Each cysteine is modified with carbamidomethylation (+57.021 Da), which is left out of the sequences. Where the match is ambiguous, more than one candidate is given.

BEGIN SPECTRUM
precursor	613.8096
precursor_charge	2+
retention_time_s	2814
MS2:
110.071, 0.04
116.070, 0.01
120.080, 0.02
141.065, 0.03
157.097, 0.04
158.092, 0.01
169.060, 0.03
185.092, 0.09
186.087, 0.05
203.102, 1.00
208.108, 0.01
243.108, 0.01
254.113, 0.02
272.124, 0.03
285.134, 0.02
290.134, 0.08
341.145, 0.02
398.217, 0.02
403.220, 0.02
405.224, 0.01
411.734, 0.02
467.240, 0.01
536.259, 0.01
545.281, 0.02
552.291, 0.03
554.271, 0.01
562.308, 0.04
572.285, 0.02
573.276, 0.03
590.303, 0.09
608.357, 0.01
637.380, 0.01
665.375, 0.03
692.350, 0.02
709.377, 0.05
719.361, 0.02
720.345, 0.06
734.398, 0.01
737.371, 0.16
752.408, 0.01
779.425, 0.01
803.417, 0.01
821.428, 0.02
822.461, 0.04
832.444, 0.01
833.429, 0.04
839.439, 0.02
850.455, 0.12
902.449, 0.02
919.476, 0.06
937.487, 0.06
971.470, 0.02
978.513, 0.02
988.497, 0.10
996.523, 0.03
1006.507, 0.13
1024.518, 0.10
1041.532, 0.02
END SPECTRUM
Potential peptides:
1. ANGPLHFISSPS, high
Molecular formula: C55H83N15O17; Share of listed intensity explained: 81%; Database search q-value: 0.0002; Peptide ends: one end was not made by the enzyme
Fragment assignments:
ion	m/z
y(2)	203.10
b(7)	737.37
b(10)-H2O	1006.51
b(8)	850.46
b(10)	1024.52
b(6)	590.30
y(2)-H2O	185.09
y(3)	290.13
b(9)-H2O	919.48
b(9)	937.49
b(7)-NH3	720.35
a(7)	709.38
b(2)	186.09
a(6)	562.31
immonium H	110.07
a(8)	822.46
b(8)-NH3	833.43
b(6)-NH3	573.28
b(2)-NH3	169.06
a(10)	996.52
y(3)-H2O	272.12
HF internal	285.13
immonium F	120.08
LHF internal	398.22
b(7)-H2O	719.36
y(10)	1041.53
b(3)	243.11
b(8)-H2O	832.44
GPLH internal	405.22
a(2)	158.09
PLHFI internal	608.36

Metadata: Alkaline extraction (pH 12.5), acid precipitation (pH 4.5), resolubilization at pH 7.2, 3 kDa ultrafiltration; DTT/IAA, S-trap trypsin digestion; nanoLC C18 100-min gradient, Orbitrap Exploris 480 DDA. Sample details: organism: Brassica napus; material: rapeseed protein isolate; extract: alkaline extraction, acid precipitation, soluble at pH 7.2, ultrafiltration 3 kDa. Proteolysis: trypsin. The fragmentation method was HCD, and the measurements were made on Orbitrap Exploris 480.